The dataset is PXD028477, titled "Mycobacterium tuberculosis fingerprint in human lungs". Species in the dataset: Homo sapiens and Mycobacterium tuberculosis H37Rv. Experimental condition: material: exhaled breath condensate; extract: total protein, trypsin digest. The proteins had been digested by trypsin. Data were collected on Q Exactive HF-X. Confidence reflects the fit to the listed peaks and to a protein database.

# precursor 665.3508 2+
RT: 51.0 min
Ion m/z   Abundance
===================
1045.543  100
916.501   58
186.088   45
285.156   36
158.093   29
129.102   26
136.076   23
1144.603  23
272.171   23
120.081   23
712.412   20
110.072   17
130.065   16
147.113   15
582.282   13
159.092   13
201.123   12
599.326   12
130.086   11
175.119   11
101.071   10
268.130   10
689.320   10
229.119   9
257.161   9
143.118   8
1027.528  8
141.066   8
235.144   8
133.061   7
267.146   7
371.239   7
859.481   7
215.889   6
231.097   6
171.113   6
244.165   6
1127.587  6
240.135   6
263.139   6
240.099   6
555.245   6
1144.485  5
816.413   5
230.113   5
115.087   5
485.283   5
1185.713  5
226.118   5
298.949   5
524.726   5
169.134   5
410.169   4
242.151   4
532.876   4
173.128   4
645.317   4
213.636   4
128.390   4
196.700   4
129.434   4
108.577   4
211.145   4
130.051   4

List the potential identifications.
- NAVEGFLNNVPR: 99%

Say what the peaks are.
175.119 y1, 272.171 y2, 371.239 y3, 485.283 y4, 599.326 y5, 712.412 y6, 859.481 y7, 916.501 y8, 1045.543 y9, 1144.603 y10, 186.088 b2, 285.156 b3, 1027.528 y9-18, 1127.587 y10-17, 267.146 b3-18, 268.130 b3-17, 158.093 a2, 257.161 a3, 143.118 int AV-28, 171.113 int AV, 201.123 int VE-28, 229.119 int VE, 120.081 imm F

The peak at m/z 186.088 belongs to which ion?
The ion observed at m/z 186.088 is b2. It represents the first 2 residues (NA), charge 1+.

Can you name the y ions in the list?
y1, y2, y3, y4, y5, y6, y7, y8, y9 and y10.